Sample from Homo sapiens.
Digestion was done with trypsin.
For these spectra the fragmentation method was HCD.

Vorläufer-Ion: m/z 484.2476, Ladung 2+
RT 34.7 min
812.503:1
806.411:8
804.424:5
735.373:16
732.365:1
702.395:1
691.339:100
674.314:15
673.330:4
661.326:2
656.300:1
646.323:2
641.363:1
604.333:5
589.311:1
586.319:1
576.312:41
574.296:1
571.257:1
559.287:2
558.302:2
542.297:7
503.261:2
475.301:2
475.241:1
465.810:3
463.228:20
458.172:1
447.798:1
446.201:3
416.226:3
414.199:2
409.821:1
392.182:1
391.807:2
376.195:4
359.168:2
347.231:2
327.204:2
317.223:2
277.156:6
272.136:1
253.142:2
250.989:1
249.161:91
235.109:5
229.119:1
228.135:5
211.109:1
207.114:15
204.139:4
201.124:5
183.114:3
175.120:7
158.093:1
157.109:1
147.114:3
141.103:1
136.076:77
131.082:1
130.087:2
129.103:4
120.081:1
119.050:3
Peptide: YIN(deam)LSSNR (confidence 99%)
PTMs: deamidation on N3 | Calculated monoisotopic mass: 966.4771 Da | Protein match: NT-3 growth factor receptor (NTRK3, Q16288) | Protein positions: 131-138 | Neutral mass: 966.481 Da | Order not shown by the fragments: S6-N7
Fragment assignments: 136.076 Imm-Y; 157.109 y1-H2O; 158.093 y1-NH3; 175.120 y1; 183.114 internal LS-H2O; 201.124 internal LS; 229.119 internal IN(deam); 249.161 a2; 272.136 y2-NH3; 277.156 b2; 359.168 y3-NH3; 376.195 y3; 392.182 b3; 446.201 y4-NH3; 463.228 y4; 475.241 parent-H2O^2; 558.302 y5-H2O; 559.287 y5-NH3; 576.312 y5; 661.326 b6-H2O; 673.330 y6-H2O; 674.314 y6-NH3; 691.339 y6; 804.424 y7